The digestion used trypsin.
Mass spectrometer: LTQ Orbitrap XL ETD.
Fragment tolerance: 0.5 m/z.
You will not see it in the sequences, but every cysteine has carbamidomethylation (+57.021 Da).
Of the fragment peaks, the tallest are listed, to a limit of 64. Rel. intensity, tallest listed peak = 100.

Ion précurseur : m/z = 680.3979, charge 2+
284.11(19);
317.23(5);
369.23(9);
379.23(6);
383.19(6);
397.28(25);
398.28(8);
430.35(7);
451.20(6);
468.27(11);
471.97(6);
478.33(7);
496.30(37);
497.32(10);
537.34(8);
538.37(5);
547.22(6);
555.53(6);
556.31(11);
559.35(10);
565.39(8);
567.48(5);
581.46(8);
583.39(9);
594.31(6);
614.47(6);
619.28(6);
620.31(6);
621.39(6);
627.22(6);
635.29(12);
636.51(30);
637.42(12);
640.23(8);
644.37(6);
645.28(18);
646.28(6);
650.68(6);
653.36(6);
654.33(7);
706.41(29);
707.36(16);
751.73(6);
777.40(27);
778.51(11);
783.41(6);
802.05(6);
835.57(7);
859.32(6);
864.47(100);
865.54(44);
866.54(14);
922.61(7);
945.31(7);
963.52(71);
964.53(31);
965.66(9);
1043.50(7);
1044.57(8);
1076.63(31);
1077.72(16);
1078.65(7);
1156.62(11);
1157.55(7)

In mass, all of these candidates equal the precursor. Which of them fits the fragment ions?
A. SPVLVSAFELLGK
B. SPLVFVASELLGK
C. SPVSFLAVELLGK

A, sequence SPVLVSAFELLGK. Matched ions (b and y): 17 for A, 9 for B and 9 for C.

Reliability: 0.99
Assigned peaks: {"284.11": "b3", "317.23": "y3", "369.23": "a4", "379.23": "b4-H2O", "397.28": "b4", "398.28": "b4 iso1", "430.35": "y4", "468.27": "a5", "478.33": "b5-H2O", "496.30": "b5", "497.32": "b5 iso1", "559.35": "y5", "565.39": "b6-H2O", "583.39": "b6", "654.33": "b7", "706.41": "y6", "707.36": "y6 iso1", "777.40": "y7", "778.51": "y7 iso1", "783.41": "b8-H2O", "864.47": "y8", "865.54": "y8 iso1", "963.52": "y9", "964.53": "y9 iso1", "1043.50": "b10", "1076.63": "y10", "1077.72": "y10 iso1", "1156.62": "b11", "1157.55": "b11 iso1"}